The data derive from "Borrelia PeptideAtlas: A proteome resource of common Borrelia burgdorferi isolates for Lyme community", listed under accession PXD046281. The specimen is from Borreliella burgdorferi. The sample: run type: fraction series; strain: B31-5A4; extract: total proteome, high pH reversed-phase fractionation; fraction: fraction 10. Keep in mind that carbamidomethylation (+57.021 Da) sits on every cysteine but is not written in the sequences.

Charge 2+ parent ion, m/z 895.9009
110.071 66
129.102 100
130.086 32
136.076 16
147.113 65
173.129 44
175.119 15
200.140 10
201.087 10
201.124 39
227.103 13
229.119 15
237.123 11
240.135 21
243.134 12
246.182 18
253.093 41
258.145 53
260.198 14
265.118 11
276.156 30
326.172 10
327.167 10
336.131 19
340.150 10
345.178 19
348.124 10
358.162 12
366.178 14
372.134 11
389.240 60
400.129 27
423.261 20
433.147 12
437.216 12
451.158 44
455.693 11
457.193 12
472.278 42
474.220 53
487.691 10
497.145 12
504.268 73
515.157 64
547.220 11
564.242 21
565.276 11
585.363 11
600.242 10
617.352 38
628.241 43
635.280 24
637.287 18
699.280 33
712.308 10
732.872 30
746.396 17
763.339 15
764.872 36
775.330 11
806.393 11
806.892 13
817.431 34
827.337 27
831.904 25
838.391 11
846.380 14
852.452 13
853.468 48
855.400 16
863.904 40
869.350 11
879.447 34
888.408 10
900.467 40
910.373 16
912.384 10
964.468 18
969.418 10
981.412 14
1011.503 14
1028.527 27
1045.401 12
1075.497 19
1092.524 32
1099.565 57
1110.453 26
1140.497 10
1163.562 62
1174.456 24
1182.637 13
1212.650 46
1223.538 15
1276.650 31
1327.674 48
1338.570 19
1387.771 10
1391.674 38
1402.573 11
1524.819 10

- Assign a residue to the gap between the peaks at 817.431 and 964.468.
  The spacing comes out at 147.037. That corresponds to methionine (M) with oxidation, residue mass 147.035.

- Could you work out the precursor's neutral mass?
  1789.787 Da, where the mass equals 2 times (m/z − 1.00728).

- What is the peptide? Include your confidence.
  1. N[Deamidated]M[Oxidation]HDLAQM[Oxidation]AEIDLEK 0.99

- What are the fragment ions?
  110.071: imm H | 129.102: y1-H2O | 130.086: y1-NH3 | 147.113: y1 | 201.087: internal AE | 201.124: internal DL-CO | 229.119: internal DL | 243.134: internal EI | 253.093: internal HD | 258.145: y2-H2O | 276.156: y2 | 336.131: b3-CH4SO | 340.150: internal EID-H2O | 348.124: internal M[Oxidation]AE | 358.162: internal EID | 366.178: internal HDL | 372.134: a3 | 389.240: y3 | 400.129: b3 | 437.216: internal HDLA | 451.158: b4-CH4SO | 474.220: y8-NH3++ | 487.691: b8++ | 497.145: b4-H2O | 504.268: y4 | 515.157: b4 | 564.242: b5-CH4SO | 600.242: a5 | 617.352: y5 | 628.241: b5 | 635.280: b6-CH4SO | 699.280: b6 | 732.872: y13-CH4SO++ | 746.396: y6 | 763.339: b7-CH4SO | 764.872: y13++ | 806.393: y14-CH4SO++ | 806.892: y14-CH4SO++ isotope | 817.431: y7 | 827.337: b7 | 838.391: y14++ | 863.904: precursor-CH4SO++ | 900.467: y8-CH4SO | 910.373: b8-CH4SO | 964.468: y8 | 981.412: b9-CH4SO | 1028.527: y9-CH4SO | 1045.401: b9 | 1075.497: y9-NH3 | 1092.524: y9 | 1099.565: y10-CH4SO | 1110.453: b10-CH4SO | 1163.562: y10 | 1174.456: b10 | 1212.650: y11-CH4SO | 1223.538: b11-CH4SO | 1276.650: y11 | 1327.674: y12-CH4SO | 1338.570: b12-CH4SO | 1391.674: y12 | 1402.573: b12

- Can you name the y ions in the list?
  y1, y2, y3, y4, y5, y6, y7, y8, y9, y10, y11, y12, y13 and y14.

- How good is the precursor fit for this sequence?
  From the calculated m/z, 895.9004, an error of +0.6 ppm follows.

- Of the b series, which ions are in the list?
  b3, b4, b5, b6, b7, b8, b9, b10 and b12.

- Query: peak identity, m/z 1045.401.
  The peak at m/z 1045.401 is the ion b9, which here means the first 9 residues (NMHDLAQMA), charge 1+.